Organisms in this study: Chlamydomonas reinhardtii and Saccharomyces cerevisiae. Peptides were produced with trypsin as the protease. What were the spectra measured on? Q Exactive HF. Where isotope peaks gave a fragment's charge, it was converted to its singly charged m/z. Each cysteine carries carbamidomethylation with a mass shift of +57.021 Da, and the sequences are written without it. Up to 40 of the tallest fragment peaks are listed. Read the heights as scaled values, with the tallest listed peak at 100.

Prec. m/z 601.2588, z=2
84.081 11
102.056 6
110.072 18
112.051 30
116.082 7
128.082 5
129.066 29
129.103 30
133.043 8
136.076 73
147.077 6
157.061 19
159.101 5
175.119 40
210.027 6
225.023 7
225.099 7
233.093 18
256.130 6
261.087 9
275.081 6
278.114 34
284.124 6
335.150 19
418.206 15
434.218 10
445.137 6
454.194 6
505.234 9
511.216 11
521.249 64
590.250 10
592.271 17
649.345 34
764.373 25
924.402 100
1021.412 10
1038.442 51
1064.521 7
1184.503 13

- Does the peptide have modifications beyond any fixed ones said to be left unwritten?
  Nope.

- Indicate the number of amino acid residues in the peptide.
  9 residues in total.

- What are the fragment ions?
  y1+ = 175.119, y2+ = 335.150, y3+ = 434.218, y4+ = 521.249, y5+ = 649.345, y6+ = 764.373, y7+ = 924.402, y8+ = 1038.442, b2+ = 278.114, y7-NH3++ = 454.194, y8-NH3+ = 1021.412, y8-NH3++ = 511.216, b2-NH3+ = 261.087, NC internal = 275.081, imm K-NH3 = 84.081, imm C(cam) = 133.043, imm Y = 136.076

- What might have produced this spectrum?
  YNCDKSVCR - 0.99

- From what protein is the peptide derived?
  Ubiquitin-ribosomal protein eL40A fusion protein (RPL40A, P0CH08, Saccharomyces cerevisiae), residues 89 to 97.

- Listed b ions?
  b2.

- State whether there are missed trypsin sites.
  Yes, 1: after K5.

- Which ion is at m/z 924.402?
  m/z 924.402 is assigned as y7+, that is, the last 7 residues (CDKSVCR), charge 1+.